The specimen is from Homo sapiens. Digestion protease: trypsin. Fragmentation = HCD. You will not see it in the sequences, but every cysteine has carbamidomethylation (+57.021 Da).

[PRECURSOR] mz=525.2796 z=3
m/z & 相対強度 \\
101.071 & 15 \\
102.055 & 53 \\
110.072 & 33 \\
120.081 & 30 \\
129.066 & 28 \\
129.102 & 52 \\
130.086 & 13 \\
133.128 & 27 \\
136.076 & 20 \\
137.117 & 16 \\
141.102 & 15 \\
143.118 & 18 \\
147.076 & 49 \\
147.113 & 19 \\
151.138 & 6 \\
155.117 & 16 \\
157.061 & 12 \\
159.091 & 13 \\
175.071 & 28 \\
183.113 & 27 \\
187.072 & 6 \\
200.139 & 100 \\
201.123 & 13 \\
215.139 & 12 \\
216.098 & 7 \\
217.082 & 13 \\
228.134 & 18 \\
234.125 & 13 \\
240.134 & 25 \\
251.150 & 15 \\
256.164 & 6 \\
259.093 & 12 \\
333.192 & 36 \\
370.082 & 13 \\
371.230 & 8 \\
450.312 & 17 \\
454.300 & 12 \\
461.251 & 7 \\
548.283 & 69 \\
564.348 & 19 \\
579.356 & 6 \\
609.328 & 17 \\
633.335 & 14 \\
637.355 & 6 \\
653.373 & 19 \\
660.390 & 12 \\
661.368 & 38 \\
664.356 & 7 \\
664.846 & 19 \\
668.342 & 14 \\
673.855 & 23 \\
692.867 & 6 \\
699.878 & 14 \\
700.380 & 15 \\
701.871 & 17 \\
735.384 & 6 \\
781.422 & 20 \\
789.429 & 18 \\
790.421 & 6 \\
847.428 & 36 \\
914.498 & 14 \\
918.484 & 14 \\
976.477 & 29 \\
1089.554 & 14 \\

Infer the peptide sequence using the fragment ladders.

The precursor is at m/z 525.2796, its charge is 3+, and its neutral mass is 1572.817 Da.

Reading from the C-terminal end, the y series starts at water plus a proton (19.018):
y1 147.113: +128.095 = K
y2 333.192: +186.079 = W
y3 461.251: +128.059 = Q
y4 548.283: +87.032 = S
y5 661.368: +113.085 = L/I
y6 790.421: +129.053 = E
y7 847.428: +57.007 = G
y8 976.477: +129.049 = E
y9 1089.554: +113.077 = L/I
From the final y ion to the full peptide (MH+): 484.27 = an unassigned stretch

Result: <484.27>LEGELSQWK, incomplete where a mass is shown. L stands for leucine or isoleucine, which have the same mass.

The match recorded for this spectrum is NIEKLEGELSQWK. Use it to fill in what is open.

484.27: NIEK, 484.265 by calculation
The peptide's calculated mass is 1572.815 Da.

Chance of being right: 99%
Annotated peaks: {"Imm-Q": 101.071, "Imm-E": 102.055, "y1-H2O": 129.102, "y1-NH3": 130.086, "y1": 147.113, "Imm-W": 159.091, "a2": 200.139, "b2": 228.134, "y2": 333.192, "internal-IEK": 371.230, "y3": 461.251, "y4": 548.283, "y10^2": 609.328, "y5": 661.368, "y11-H2O^2": 664.846, "y11^2": 673.855, "y6": 790.421, "y7": 847.428, "y8": 976.477, "y9": 1089.554}